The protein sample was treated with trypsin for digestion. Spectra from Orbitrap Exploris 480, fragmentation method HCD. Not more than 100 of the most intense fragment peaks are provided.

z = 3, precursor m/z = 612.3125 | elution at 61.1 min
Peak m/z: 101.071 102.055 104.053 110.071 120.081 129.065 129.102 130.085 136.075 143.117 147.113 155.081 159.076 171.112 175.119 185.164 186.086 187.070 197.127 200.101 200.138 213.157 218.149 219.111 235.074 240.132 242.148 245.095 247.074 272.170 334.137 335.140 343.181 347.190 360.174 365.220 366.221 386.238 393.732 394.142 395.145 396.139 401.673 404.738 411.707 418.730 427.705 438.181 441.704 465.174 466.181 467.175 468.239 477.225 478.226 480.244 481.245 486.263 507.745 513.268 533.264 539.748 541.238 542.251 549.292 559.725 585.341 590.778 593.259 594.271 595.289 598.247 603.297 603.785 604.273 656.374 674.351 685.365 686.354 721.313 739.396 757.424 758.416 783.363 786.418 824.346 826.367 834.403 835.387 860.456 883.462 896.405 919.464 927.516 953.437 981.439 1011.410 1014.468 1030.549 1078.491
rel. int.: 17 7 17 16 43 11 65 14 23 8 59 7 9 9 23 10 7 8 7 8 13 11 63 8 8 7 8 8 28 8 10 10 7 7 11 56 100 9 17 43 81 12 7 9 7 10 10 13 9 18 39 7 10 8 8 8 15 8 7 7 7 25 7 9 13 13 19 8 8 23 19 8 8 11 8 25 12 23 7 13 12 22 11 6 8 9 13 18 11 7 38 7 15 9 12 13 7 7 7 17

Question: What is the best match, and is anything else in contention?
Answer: {"KGTGAAVATPM(+15.99)LQDMAEK": "highly likely"}

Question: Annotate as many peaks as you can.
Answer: 129.10 [y1-H2O], 147.11 [y1], 656.37 [b8], 539.75 [y9^2+], 757.42 [b9], 585.34 [b7], 834.40 [y7], 1078.49 [y9], 104.05 [M immonium], 101.07 [Q immonium], 130.09 [y1-NH3], 981.44 [y8], 549.29 [b12-NH3^2+], 721.31 [y6], 418.73 [b10-H2O^2+], 593.26 [y5], 486.26 [b6], 102.06 [E immonium], 347.19 [y3]

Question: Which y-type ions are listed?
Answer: y1, y3, y5, y6, y7, y8 and y9.

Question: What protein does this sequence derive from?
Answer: DNA-directed RNA polymerase subunit beta' (rpoC, Q1MIE8, Rhizobium johnstonii), residues 1380 to 1397 (not unique: other genes encoding it, 1).

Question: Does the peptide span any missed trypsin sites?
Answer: n = 1; after K1.